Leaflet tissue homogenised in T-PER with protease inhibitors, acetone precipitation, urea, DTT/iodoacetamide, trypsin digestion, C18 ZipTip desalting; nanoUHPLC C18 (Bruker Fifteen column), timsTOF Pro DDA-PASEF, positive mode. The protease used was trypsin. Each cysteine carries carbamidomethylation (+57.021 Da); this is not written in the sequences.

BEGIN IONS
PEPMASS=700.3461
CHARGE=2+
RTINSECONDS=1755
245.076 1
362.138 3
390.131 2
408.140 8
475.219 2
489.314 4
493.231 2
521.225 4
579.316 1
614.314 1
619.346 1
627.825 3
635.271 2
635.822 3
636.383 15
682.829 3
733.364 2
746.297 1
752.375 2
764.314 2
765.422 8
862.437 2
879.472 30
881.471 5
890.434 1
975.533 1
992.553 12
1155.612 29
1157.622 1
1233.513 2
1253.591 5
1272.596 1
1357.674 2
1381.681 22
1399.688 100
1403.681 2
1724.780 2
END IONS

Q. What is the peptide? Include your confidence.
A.
  EDYINEFSVRK - 0.99

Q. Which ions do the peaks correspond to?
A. b(2) 245.076; b(3)-H2O 390.131; b(3) 408.140; y(4) 489.314; a(4) 493.231; b(4) 521.225; y(5)-NH3 619.346; b(5) 635.271; y(10)²⁺ 635.822; y(5) 636.383; b(6)-H2O 746.297; b(6) 764.314; y(6) 765.422; y(7)-NH3 862.437; y(7) 879.472; y(8)-NH3 975.533; y(8) 992.553; y(9) 1155.612; b(10) 1253.591; precursor 1399.688

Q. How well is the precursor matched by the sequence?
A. The expected m/z is 700.3462, making the error -0.2 ppm.

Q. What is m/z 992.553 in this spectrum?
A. Peak at m/z 992.553, assigned y(8): the last 8 residues (INEFSVRK), charge 1+.

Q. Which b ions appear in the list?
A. b2, b3, b4, b5, b6 and b10.